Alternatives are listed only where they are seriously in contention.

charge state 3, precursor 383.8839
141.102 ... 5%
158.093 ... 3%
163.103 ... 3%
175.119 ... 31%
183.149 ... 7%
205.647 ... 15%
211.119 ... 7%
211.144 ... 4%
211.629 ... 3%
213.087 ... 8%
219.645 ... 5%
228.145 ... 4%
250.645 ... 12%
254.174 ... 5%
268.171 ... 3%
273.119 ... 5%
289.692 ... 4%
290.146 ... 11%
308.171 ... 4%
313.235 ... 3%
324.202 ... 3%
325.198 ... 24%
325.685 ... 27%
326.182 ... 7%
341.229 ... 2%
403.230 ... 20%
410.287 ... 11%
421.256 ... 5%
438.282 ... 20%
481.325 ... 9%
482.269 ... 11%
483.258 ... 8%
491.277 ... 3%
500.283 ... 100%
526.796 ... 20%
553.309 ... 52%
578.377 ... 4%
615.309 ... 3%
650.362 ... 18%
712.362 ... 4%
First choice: PARIPDPLDR
Confidence in the match: confident
Also possible: -
Modifications: none
Monoisotopic mass: 1148.6302 Da
Error: -0.3 ppm
Bond coverage: 9 of 9
Order taken from the database: none
Explained peaks:
141.102 ... 5% "a2"
158.093 ... 3% "y1-NH3"
163.103 ... 3% "b3++"
175.119 ... 31% "y1"
183.149 ... 7% "internal-IP-CO"
205.647 ... 15% "unknown"
211.119 ... 7% "unknown"
211.144 ... 4% "internal-IP"
211.629 ... 3% "unknown"
213.087 ... 8% "internal-PD"
219.645 ... 5% "b4++"
228.145 ... 4% "internal-AR"
250.645 ... 12% "y4++"
254.174 ... 5% "unknown"
268.171 ... 3% "b5++"
273.119 ... 5% "y2-NH3"
289.692 ... 4% "unknown"
290.146 ... 11% "y2"
308.171 ... 4% "b3-NH3"
313.235 ... 3% "unknown"
324.202 ... 3% "unknown"
325.198 ... 24% "b3"
325.685 ... 27% "b6++"
326.182 ... 7% "unknown"
341.229 ... 2% "internal-ARI"
403.230 ... 20% "y3"
410.287 ... 11% "a4"
421.256 ... 5% "b4-NH3"
438.282 ... 20% "b4"
481.325 ... 9% "unknown"
482.269 ... 11% "y4-H2O"
483.258 ... 8% "y4-NH3"
491.277 ... 3% "y8++"
500.283 ... 100% "y4"
526.796 ... 20% "y9++"
553.309 ... 52% "unknown"
578.377 ... 4% "unknown"
615.309 ... 3% "y5"
650.362 ... 18% "b6"
712.362 ... 4% "y6"

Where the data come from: Conditions of this sample: run type: standard. Fragmentation used: HCD. No biological sample was used; the peptides were synthesised.